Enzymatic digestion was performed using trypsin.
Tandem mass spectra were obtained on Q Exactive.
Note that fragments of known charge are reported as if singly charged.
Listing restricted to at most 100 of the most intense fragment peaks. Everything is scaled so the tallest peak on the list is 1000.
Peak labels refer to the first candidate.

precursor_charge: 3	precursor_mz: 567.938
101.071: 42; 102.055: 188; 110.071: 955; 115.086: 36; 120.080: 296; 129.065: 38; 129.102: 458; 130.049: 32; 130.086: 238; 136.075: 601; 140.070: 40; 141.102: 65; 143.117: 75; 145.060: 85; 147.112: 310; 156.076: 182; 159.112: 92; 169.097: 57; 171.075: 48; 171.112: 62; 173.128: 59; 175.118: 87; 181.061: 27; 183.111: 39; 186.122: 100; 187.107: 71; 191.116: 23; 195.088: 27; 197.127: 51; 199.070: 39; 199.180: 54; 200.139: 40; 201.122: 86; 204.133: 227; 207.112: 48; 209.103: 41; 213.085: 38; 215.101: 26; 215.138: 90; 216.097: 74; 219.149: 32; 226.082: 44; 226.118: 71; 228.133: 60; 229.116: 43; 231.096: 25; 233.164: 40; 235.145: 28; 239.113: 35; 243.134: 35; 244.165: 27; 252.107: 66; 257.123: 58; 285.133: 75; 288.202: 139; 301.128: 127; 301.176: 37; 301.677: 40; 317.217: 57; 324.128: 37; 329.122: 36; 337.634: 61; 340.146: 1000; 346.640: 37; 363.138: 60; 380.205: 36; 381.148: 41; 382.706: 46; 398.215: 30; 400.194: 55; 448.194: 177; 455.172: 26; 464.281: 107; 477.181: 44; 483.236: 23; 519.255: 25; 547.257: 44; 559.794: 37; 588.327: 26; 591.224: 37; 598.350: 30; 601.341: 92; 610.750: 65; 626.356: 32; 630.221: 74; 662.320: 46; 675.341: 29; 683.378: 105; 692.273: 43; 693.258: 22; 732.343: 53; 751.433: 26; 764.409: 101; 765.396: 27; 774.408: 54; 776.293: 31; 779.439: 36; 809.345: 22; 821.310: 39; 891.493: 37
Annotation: 147.112 -> y1 +K; 204.133 -> y2 +G; 317.217 -> y3 +I; 159.112 -> y3^2+; 464.281 -> y4 +F; 601.341 -> y5 +H; 301.176 -> y5^2+; 764.409 -> y6 +Y; 382.706 -> y6^2+; 381.148 -> b3 +ENH; 129.102 -> y1-H2O; 130.086 -> y1-NH3; 186.122 -> y2-H2O; 187.107 -> y2-NH3; 226.082 -> b2-H2O; 363.138 -> b3-H2O; 477.181 -> b4-H2O; 591.224 -> b5-H2O; 692.273 -> b6-H2O; 693.258 -> b6-NH3; 346.640 -> b6-H2O^2+; 821.310 -> b7-H2O; 610.750 -> b10-H2O^2+; 102.055 -> a1; 216.097 -> a2; 143.117 -> internal-IG-CO; 171.112 -> internal-IG; 201.122 -> internal-EV-CO; 213.085 -> internal-TE-H2O; 229.116 -> internal-EV; 231.096 -> internal-TE; 252.107 -> internal-NH; 285.133 -> internal-HF; 301.128 -> internal-YH; 398.215 -> internal-HFI; 400.194 -> internal-VYH; 448.194 -> internal-YHF; 110.071 -> Imm-H; 120.080 -> Imm-F; 136.075 -> Imm-Y
Suggested sequence: ENHNNTEVYHFIGK, firm, 99%
Modified residues: none | Chemical formula: C75H108N22O24 | Calculated monoisotopic mass: 1700.7907 Da | Cleavages seen: 7 of 13 | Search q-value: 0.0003 | Observed mass: 1700.792 Da